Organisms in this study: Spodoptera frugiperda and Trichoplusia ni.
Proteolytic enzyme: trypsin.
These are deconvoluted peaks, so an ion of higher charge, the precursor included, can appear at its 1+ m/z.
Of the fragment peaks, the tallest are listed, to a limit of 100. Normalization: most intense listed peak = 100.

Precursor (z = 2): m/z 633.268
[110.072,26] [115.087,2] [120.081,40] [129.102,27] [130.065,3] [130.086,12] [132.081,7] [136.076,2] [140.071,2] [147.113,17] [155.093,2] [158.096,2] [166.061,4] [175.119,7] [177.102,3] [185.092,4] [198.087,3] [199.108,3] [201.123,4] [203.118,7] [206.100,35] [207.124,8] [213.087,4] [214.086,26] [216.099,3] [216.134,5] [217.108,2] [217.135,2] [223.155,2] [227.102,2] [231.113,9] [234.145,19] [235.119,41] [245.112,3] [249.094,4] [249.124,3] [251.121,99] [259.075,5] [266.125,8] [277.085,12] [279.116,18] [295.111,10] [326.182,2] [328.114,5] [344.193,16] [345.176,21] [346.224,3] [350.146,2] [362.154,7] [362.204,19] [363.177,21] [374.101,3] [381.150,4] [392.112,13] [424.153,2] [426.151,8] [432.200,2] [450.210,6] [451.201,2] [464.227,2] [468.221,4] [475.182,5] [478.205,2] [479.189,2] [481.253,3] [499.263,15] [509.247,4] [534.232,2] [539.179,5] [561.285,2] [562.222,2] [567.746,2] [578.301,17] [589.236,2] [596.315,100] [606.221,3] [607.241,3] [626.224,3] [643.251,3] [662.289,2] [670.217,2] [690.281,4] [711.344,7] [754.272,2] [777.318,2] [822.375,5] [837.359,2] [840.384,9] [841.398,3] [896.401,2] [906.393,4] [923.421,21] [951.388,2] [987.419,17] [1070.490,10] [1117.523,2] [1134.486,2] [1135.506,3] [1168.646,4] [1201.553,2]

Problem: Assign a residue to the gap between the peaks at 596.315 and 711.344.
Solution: The two peaks differ by 115.029; this matches aspartate (D), residue mass 115.027.

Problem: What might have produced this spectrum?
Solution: MFM[+15.9949]EDPHQSK
Certainty: 99%

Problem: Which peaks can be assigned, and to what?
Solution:
y1 +K	147.113
y2 +S	234.145
y3 +Q	362.204
y4 +H	499.263
y5 +P	596.315
y6 +D	711.344
y7 +E	840.384
y8 +M[+15.9949]	987.419
y9 +F	1134.486
y9++	567.746
b2 +MF	279.116
b3 +M[+15.9949]	426.151
b5 +ED	670.217
y1-H2O	129.102
y1-NH3	130.086
y2-H2O	216.134
y3-H2O	344.193
y3-NH3	345.176
y4-H2O	481.253
y5-H2O	578.301
y7-H2O	822.375
y8-CH4SO	923.421
y9-CH4SO	1070.490
b3-CH4SO	362.154
b5-CH4SO	606.221
a2	251.121
int(DP-CO)	185.092
int(QS-H2O)	198.087
int(PH-CO)	207.124
int(DP)	213.087
int(QS)	216.099
int(PH)	235.119
int(M[+15.9949]E-H2O)	259.075
int(HQ)	266.125
int(M[+15.9949]E)	277.085
int(FM[+15.9949])	295.111
int(DPH)	350.146
int(PHQ)	363.177
int(M[+15.9949]ED-H2O)	374.101
int(M[+15.9949]ED)	392.112
int(FM[+15.9949]E)	424.153
int(PHQS)	450.210
int(DPHQ)	478.205
int(EDPH)	479.189
int(FM[+15.9949]ED)	539.179
H immonium	110.072
F immonium	120.081

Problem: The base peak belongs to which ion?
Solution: The annotation at m/z 596.315 is y5, which stands for the last 5 residues (PHQSK), charge 1+.

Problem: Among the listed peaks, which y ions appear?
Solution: y1, y2, y3, y4, y5, y6, y7, y8 and y9.

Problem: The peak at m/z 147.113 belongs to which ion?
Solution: It is y1 at m/z 147.113: the last residue (K), charge 1+.